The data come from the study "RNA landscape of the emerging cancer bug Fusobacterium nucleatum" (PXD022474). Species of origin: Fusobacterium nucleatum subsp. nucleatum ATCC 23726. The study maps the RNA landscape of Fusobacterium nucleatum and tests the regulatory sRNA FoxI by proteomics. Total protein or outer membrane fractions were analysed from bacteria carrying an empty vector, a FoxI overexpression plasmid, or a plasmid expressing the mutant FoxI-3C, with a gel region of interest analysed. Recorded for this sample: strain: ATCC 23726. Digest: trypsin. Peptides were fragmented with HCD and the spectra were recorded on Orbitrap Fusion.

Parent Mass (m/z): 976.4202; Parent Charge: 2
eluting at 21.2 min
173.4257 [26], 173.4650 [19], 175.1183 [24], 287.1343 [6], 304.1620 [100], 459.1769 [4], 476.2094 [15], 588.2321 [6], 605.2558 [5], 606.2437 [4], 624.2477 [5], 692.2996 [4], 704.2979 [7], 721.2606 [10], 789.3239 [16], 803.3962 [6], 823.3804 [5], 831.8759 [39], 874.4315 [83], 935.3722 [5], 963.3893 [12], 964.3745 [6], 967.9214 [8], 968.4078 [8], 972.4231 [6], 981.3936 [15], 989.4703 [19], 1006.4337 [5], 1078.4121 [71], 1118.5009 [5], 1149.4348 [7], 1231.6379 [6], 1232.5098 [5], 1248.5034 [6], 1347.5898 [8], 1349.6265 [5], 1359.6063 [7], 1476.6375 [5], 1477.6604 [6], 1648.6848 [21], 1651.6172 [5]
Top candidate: SSDC[+57.0215]RDLEN[+0.9840]AVVEGDER
Est. probability: 0.99
Lower-ranked matches: none
Calculated monoisotopic mass: 1950.8225 Da
Precursor mass error: +1.7 ppm
Backbone bonds with an ion: 11 of 16
Protein match: Acetate kinase (ackA, Q8RED7)
Location: 281-297
Species: Fusobacterium nucleatum
Order not shown by the fragments: S1-D3, C4-D6, G14-D15
Peaks accounted for: 304.1620: y2; 874.4315: y8; 1078.4121: b9; 831.8759: y14^2; 175.1183: y1; 1648.6848: b15; 989.4703: y9; 476.2094: y4; 963.3893: b8; 721.2606: b6; 1347.5898: b12; 967.9214: prec-17^2; 1149.4348: b10; 1248.5034: b11; 588.2321: y5-17; 803.3962: y7; 287.1343: y2-17; 972.4231: y9-17; 1476.6375: b13; 605.2558: y5; 1118.5009: y10; 459.1769: y4-17